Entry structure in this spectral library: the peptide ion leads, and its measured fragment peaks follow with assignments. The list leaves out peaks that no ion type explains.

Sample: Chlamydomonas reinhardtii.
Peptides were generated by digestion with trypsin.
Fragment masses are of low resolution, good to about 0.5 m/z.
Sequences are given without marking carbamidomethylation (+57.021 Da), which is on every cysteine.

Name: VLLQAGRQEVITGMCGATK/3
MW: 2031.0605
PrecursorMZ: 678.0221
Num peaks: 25
413.19 12 y8²⁺
469.88 13 y9²⁺
498.46 44 b9²⁺
527.13 29 y15³⁺
536.28 14 y5
547.98 100 b10²⁺
604.51 63 b11²⁺
646.13 29 b12-H2O²⁺
655.20 96 b12²⁺
667.26 27 y6
668.44 11 y6 isotope
724.37 81 y7
725.39 23 y7 isotope
754.54 15 y14²⁺
825.41 59 y8
826.41 20 y8 isotope
854.21 27 y16²⁺
893.18 26 b17²⁺
910.62 27 y17²⁺
938.49 37 y9
939.51 16 y9 isotope
943.72 16 b18²⁺
995.64 11 b9
1037.51 14 y10
1094.70 19 b10
Confidence: 0.99